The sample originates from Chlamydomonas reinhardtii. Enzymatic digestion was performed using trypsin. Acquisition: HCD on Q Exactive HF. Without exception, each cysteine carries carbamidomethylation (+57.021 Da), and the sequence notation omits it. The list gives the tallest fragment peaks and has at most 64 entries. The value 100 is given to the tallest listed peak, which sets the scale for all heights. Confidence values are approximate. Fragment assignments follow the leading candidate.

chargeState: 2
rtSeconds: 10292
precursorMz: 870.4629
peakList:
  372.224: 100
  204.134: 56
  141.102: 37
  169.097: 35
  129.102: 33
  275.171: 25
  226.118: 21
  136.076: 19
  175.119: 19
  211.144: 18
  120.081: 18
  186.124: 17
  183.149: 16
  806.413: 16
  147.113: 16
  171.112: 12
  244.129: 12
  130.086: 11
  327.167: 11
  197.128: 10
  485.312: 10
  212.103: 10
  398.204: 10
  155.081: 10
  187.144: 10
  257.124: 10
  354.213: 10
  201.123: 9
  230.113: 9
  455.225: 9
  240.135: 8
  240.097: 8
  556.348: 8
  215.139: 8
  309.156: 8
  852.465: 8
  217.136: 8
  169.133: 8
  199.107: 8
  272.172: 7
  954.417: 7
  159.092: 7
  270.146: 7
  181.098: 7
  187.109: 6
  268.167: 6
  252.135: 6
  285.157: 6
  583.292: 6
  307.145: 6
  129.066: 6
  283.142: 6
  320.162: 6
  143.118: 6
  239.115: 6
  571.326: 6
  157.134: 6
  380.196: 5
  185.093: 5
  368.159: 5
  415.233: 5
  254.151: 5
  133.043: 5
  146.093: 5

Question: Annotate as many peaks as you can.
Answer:
ion	m/z
y1	147.11
y2	204.13
y3	275.17
y4	372.22
y5	485.31
y6	556.35
b2	169.10
b3	270.15
b4	398.20
y1-H2O	129.10
y1-NH3	130.09
y2-H2O	186.12
y2-NH3	187.11
y4-H2O	354.21
b3-H2O	252.14
b4-H2O	380.20
b9-H2O	954.42
a2	141.10
internal AG	129.07
internal VA-CO	143.12
internal VA	171.11
internal PT-H2O	181.10
internal LP-CO	183.15
internal PT	199.11
internal SL	201.12
internal LP	211.14
internal TQ-H2O	212.10
internal PAG	226.12
internal TQ	230.11
internal QQ	257.12
internal PTQ-H2O	309.16
internal PTQ	327.17
internal PTQQ	455.23
imm C(cam)	133.04

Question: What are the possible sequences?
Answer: APTQQQCASLVALPAGK
ID confidence: 99%